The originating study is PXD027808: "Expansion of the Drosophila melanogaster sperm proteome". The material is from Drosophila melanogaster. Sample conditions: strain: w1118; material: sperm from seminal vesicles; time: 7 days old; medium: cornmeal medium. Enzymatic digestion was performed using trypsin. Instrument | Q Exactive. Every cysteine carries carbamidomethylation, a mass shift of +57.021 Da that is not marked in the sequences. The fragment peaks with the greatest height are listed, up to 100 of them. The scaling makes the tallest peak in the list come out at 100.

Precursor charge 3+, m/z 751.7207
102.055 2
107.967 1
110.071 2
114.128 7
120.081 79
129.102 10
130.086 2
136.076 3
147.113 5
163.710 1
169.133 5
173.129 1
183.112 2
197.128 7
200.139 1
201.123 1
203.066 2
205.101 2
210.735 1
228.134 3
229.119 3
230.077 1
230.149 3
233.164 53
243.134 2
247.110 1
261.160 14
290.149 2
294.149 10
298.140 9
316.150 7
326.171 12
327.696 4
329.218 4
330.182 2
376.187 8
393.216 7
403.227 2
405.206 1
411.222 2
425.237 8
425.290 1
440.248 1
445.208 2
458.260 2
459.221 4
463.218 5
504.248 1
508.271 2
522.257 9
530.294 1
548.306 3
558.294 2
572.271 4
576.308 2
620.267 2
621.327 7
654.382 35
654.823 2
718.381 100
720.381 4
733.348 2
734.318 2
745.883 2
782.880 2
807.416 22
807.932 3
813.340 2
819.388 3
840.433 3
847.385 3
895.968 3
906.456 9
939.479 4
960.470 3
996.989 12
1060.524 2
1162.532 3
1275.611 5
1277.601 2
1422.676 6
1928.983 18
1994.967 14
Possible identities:
1) FLDSLLNFDKDNIPVEVM[Oxidation]K, firm
PTMs: oxidation on M18; Explained intensity: 79%; Cleavages seen: 14 of 18; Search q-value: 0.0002; Organism: Drosophila melanogaster; Observed mass: 2252.140 Da; Residues the ladder does not order: F1-L2, N7-K10
Ion assignments:
102.06 → imm(E)
120.08 → imm(F)
129.10 → y1-H2O
130.09 → y1-NH3
147.11 → y1
169.13 → int. PV-CO
173.13 → int. SL-CO
183.11 → int. SL-H2O
197.13 → int. PV
200.14 → int. LN-CO
201.12 → int. SL
203.07 → int. DS
228.13 → int. LN
229.12 → int. LD
230.08 → int. DN
230.15 → y2-CH4SO
233.16 → a2
247.11 → int. VM[Oxidation]
261.16 → b2
294.15 → y2
298.14 → int. LDS-H2O
316.15 → int. LDS
326.17 → int. PVE
329.22 → y3-CH4SO
376.19 → b3
393.22 → y3
425.24 → int. PVEV
445.21 → b4-H2O
458.26 → y4-CH4SO
463.22 → b4
504.25 → y4-H2O
522.26 → y4
548.31 → a5
558.29 → b5-H2O
572.27 → int. PVEVM[Oxidation]
576.31 → b5
621.33 → y5
654.38 → y6-CH4SO
654.82 → b11++
718.38 → y6
782.88 → y13++
895.97 → y15++
939.48 → y16++
996.99 → y17++
1060.52 → y9
1422.68 → b12
1928.98 → y17-CH4SO